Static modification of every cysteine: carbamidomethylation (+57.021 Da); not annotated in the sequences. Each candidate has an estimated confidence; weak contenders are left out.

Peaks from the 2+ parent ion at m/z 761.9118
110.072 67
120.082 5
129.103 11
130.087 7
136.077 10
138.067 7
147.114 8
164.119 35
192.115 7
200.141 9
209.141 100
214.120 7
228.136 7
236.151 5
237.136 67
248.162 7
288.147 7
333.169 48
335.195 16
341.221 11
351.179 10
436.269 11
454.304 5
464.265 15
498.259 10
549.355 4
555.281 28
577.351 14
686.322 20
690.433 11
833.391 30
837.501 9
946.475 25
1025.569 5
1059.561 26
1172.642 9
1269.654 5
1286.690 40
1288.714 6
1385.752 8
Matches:
- HVNILLFMGYSTK	0.99
Calculated mass: 1521.8014 Da
Bond coverage: 12 of 12
Protein's organism: Homo sapiens
Stretches of unproven order: none
Assigned peaks:
110.072 67 immonium H
120.082 5 immonium F
129.103 11 y1-H2O
130.087 7 y1-NH3
136.077 10 immonium Y
138.067 7 ?
147.114 8 y1
164.119 35 ?
192.115 7 ?
200.141 9 internal NI-CO
209.141 100 a2
214.120 7 internal VN
228.136 7 internal NI
236.151 5 ?
237.136 67 b2
248.162 7 y2
288.147 7 ?
333.169 48 b3-H2O
335.195 16 y3
341.221 11 internal NIL
351.179 10 b3
436.269 11 a4
454.304 5 internal NILL
464.265 15 b4
498.259 10 y4
549.355 4 a5
555.281 28 y5
577.351 14 b5
686.322 20 y6
690.433 11 b6
833.391 30 y7
837.501 9 b7
946.475 25 y8
1025.569 5 b9
1059.561 26 y9
1172.642 9 y10
1269.654 5 y11-NH3
1286.690 40 y11
1288.714 6 ?
1385.752 8 y12

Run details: The sample under study is from Homo sapiens. Digestion was done with trypsin. Fragmentation | HCD.